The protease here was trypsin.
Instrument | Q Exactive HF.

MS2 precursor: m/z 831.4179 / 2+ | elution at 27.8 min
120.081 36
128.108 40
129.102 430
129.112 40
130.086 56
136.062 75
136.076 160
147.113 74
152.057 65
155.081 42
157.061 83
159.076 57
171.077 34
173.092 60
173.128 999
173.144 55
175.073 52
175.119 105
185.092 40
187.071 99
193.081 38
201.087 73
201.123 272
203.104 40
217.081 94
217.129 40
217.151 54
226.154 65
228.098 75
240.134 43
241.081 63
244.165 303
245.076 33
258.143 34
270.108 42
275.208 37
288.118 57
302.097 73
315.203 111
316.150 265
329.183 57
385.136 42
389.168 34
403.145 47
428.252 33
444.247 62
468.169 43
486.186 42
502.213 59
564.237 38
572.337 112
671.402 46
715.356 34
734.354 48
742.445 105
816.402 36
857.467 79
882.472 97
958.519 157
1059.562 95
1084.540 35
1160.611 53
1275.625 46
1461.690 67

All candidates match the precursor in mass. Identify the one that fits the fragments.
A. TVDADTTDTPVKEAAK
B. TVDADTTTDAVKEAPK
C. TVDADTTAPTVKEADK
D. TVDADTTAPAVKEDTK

Answer: B, TVDADTTTDAVKEAPK. Matched fragment ions of the b and y series: 10 for A, 16 for B, 10 for C and 10 for D.

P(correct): 0.99
Annotation: 129.10 -> y1-H2O; 130.09 -> y1-NH3; 147.11 -> y1; 159.08 -> internal DA-CO; 173.09 -> internal EA-CO; 173.13 -> a2; 185.09 -> internal TT-H2O; 187.07 -> internal DA; 201.09 -> internal EA; 201.12 -> b2; 203.10 -> internal TT; 217.08 -> internal DT; 226.15 -> y2-H2O; 240.13 -> internal KE-H2O; 244.17 -> y2; 258.14 -> internal KE; 270.11 -> internal ADT-H2O; 288.12 -> internal ADT; 302.10 -> internal DAD; 315.20 -> y3; 316.15 -> b3; 329.18 -> internal KEA; 389.17 -> internal ADTT; 403.15 -> internal DADT; 428.25 -> internal AVKE; 444.25 -> y4; 502.21 -> b5; 572.34 -> y5; 671.40 -> y6; 742.45 -> y7; 857.47 -> y8; 958.52 -> y9; 1059.56 -> y10; 1160.61 -> y11; 1275.63 -> y12; 1461.69 -> y14